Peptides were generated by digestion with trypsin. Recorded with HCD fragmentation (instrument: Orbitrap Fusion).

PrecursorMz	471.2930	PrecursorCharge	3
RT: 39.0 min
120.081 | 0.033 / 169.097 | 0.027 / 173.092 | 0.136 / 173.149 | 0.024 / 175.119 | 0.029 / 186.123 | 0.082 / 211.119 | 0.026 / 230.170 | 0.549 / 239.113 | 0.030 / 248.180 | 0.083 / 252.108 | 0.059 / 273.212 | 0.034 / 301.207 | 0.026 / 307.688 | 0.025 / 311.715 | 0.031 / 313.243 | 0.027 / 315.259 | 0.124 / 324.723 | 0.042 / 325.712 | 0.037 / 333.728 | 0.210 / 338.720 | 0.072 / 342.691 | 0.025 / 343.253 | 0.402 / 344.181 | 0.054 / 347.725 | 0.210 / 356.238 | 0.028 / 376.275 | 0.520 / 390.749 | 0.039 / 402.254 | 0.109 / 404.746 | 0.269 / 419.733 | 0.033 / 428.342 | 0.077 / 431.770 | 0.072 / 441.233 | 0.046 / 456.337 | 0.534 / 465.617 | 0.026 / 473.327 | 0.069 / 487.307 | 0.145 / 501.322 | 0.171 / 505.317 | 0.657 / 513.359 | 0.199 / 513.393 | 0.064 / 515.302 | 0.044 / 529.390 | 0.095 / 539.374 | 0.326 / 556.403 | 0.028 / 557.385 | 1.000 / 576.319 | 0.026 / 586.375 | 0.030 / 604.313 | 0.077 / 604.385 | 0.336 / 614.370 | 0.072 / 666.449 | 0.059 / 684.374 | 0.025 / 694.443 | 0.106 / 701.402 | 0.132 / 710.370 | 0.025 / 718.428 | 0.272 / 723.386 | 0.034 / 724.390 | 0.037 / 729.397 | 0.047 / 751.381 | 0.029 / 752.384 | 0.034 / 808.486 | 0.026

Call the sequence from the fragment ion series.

Neutral mass 1410.857 Da (precursor m/z 471.2930, 3+).

y series, read from the C-terminus, beginning at water plus a proton (19.018):
y1 376.275: +357.257 = K(+229.16)
y2 505.317: +129.042 = E
y3 604.385: +99.068 = V
y4 718.428: +114.043 = N
What remains between the final y ion and the whole peptide (MH+)? 693.44 = an unresolved gap

The b series is read from the N-terminus and starts from a proton (1.007):
b1 343.253: +342.246 = L/I with the terminal +229.16
b2 456.337: +113.084 = L/I
b3 557.385: +101.048 = T
b4 694.443: +137.058 = H
b5 808.486: +114.043 = N
(MH+ - H2O) less the final b ion: 585.37 = an unresolved gap

Record: peptide (tmt)-LITHNVEK(tmt), matched; mass 1410.860 Da, calculated. Note that the steps do not separate L from I.

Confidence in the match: confident
Marked peaks: {"557.39": "b3", "505.32": "y2", "230.17": "cleaved tag", "456.34": "b2", "376.28": "y1", "343.25": "b1", "604.39": "y3", "539.37": "b3-H2O", "718.43": "y4", "404.75": "b5++", "347.73": "b4++", "487.31": "y2-H2O", "701.40": "y4-NH3", "315.26": "a1", "694.44": "b4", "529.39": "a3", "428.34": "a2", "338.72": "b4-H2O++", "252.11": "HN internal", "666.45": "a4", "419.73": "y5-NH3++", "586.38": "y3-H2O", "239.11": "TH internal", "465.62": "precursor-NH3+++", "211.12": "TH-CO internal", "808.49": "b5"}